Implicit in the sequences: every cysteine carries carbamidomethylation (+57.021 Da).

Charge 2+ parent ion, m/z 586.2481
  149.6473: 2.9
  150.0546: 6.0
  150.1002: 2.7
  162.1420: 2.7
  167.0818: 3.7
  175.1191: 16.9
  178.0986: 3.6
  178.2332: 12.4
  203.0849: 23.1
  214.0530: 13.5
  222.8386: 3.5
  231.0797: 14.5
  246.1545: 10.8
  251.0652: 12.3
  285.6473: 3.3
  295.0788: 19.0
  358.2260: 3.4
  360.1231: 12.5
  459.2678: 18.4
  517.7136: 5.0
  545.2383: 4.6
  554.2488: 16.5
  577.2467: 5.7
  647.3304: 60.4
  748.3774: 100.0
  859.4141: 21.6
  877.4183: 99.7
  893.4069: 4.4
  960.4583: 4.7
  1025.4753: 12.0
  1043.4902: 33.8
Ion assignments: y1 = 175.1191, y2 = 246.1545, y4 = 459.2678, y6 = 647.3304, y7 = 748.3774, y8 = 877.4183, b2 = 295.0788, y8-H2O = 859.4141, y9-CH4SO = 960.4583, b2-CH4SO = 231.0797, b3-CH4SO = 360.1231, prec-CH4SO^2 = 554.2488, prec-H2O^2 = 577.2467
Best match: M(+15.99)M(+15.99)ETGMNVAR, probability 0.99
Mods: oxidation on M1 and oxidation on M2
Chemical formula: C44H78N14O17S3
Calculated mass: 1170.4832 Da
Error: -1.3 ppm
Bond coverage: 6 of 9
Measured neutral mass: 1170.482 Da
Order taken from the database: G5-M6, N7-V8

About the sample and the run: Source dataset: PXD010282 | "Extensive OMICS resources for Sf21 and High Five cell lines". The study's record names Spodoptera frugiperda and Trichoplusia ni. The sample: strain: High Five; material: cells; extract: tryptic peptides, high pH reversed-phase prefractionated; method: MaxQuant Andromeda peak list, HCD FTMS. The digestion used trypsin. Fragment peaks have been charge-reduced to 1+ wherever their charge could be determined.